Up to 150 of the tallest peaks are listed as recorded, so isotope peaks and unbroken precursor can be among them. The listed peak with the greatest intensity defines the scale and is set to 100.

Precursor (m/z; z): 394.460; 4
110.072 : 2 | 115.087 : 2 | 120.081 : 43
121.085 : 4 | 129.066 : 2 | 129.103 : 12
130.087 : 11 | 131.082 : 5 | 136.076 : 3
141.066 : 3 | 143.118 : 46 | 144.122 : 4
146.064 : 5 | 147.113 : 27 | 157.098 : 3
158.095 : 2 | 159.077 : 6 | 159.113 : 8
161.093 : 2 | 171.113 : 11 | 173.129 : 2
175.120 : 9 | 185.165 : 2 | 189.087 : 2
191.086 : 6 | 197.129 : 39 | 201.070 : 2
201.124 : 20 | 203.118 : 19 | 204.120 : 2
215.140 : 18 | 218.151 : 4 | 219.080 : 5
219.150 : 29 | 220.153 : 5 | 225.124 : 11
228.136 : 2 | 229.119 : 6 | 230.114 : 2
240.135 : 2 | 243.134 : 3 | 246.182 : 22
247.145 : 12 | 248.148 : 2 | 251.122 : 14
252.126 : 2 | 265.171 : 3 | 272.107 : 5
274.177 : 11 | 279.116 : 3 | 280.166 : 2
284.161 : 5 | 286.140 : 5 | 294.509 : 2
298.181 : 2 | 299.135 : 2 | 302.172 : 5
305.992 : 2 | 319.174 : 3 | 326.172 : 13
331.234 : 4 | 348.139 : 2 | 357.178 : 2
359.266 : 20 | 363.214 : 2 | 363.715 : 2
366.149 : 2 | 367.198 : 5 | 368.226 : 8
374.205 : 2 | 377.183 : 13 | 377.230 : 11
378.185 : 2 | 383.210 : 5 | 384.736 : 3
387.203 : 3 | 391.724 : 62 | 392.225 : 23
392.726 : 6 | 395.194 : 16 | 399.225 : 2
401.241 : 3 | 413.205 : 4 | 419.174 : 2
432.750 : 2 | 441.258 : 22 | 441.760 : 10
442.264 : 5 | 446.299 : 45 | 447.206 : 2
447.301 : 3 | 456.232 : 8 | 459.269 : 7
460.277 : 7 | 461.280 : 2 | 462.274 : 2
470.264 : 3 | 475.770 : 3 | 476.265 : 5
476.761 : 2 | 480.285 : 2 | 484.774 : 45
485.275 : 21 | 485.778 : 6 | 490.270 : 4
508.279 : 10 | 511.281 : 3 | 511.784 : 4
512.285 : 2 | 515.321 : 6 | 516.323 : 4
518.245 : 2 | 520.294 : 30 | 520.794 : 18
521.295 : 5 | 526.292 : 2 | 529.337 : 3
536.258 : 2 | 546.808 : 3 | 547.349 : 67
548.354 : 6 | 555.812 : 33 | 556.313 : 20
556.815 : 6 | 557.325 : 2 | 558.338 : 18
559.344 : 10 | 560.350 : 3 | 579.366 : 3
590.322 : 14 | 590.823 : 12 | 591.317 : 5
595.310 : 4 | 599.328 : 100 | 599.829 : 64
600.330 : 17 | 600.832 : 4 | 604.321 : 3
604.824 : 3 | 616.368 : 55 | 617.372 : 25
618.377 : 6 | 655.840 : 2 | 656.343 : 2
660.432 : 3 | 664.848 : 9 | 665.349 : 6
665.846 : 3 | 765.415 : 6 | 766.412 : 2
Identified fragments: y1 (175.120), y3 (319.174), y4 (456.232), y6 2+ (363.214), y7 2+ (391.724), y8 2+ (441.258), y8 3+ (294.509), y9 2+ (484.774), y10 2+ (520.294), y11 2+ (555.812), y12 2+ (599.328), y13 2+ (664.848), b2 (247.145), b5 (536.258), y1-NH3 (158.095), y5-NH3 (595.310), y7-NH3 (765.415), y7-NH3 2+ (383.210), y8-NH3 2+ (432.750), y9-H2O 2+ (475.770), y9-NH3 2+ (476.265), y10-NH3 2+ (511.784), y11-H2O 2+ (546.808), y12-H2O 2+ (590.322), y13-H2O 2+ (655.840), b4-H2O (447.206), b5-H2O (518.245), a2 (219.150), VG-CO internal (129.103), SA-CO internal (131.082), SA-H2O internal (141.066), GI-CO internal (143.118), VG internal (157.098), SA internal (159.077), GI internal (171.113), MS-CO internal (191.086), MS-H2O internal (201.070), MS internal (219.080), SAA internal (230.114), FM-CO internal (251.122), FM internal (279.116), FMS-H2O internal (348.139), FMS internal (366.149), H immonium (110.072), F immonium (120.081), F immonium M+1 (121.085), GI-CO internal M+1 (144.122), a2 M+1 (220.153), b2 M+1 (248.148), FM-CO internal M+1 (252.126), y6 2+ M+1 (363.715), y7 2+ M+1 (392.225), y7 2+ M+2 (392.726), y8 2+ M+1 (441.760), y8 2+ M+2 (442.264), y9 2+ M+1 (485.275), y9 2+ M+2 (485.778), y10-NH3 2+ M+1 (512.285), y10 2+ M+1 (520.794), y10 2+ M+2 (521.295), y11 2+ M+1 (556.313), y11 2+ M+2 (556.815), y12-H2O 2+ M+1 (590.823), y12 2+ M+1 (599.829), y12 2+ M+2 (600.330), y12 2+ M+3 (600.832), y13-H2O 2+ M+1 (656.343), y13 2+ M+1 (665.349), y13 2+ M+2 (665.846), y7-NH3 M+1 (766.412)
Best candidate: VFMSAASVGIRHGSR
Probability correct: 0.99
PTMs: none | Molecular formula: C67H111N23O19S | Monoisotopic mass: 1573.8147 Da | Intensity explained: 55% | Bonds covered: 11 of 14 | Neutral mass: 1573.811 Da

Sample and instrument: The sample comes from Homo sapiens. enzyme=trypsin. Tandem mass spectra were obtained by HCD.